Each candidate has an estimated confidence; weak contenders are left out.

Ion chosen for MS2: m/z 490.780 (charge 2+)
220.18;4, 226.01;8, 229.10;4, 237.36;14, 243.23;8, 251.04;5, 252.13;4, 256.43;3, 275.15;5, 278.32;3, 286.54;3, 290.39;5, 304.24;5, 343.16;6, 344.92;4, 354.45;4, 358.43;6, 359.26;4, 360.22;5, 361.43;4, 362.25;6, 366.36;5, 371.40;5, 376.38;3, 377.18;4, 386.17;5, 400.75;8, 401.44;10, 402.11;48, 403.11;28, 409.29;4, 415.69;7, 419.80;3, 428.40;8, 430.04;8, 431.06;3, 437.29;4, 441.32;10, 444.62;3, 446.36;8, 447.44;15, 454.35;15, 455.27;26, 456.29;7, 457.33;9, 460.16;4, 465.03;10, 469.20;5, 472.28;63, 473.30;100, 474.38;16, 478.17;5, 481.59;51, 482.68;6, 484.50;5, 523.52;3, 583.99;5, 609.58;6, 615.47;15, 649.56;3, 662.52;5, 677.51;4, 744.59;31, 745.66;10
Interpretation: VHEVLVER [firm, 98%]
Formula: C43H73N13O13; Monoisotopic mass: 979.5451 Da; Intensity explained: 22%; Bonds covered: 4 of 7; Taxon: Butyrivibrio fibrisolvens
Peaks accounted for: 481.59 (precursor-18(2+)); 744.59 (y6); 447.44 (b4-18); 615.47 (y5); 237.36 (b2); 745.66 (y6+i); 441.32 (y7(2+)); 366.36 (b3); 304.24 (y2); 677.51 (b6)

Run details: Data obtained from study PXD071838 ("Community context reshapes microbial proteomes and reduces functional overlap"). Seven gut bacterial species were grown in YCFA medium with wheat straw fiber or fructose as single cultures, pairwise cultures and four-member consortia to test how community partners reshape each species' proteome. Cell pellets and culture supernatants were profiled by GeLC-MS/MS or fractionated shotgun proteomics. For digestion, trypsin was used. The fragments were produced by CID. Fragment m/z values are accurate only to about 0.5.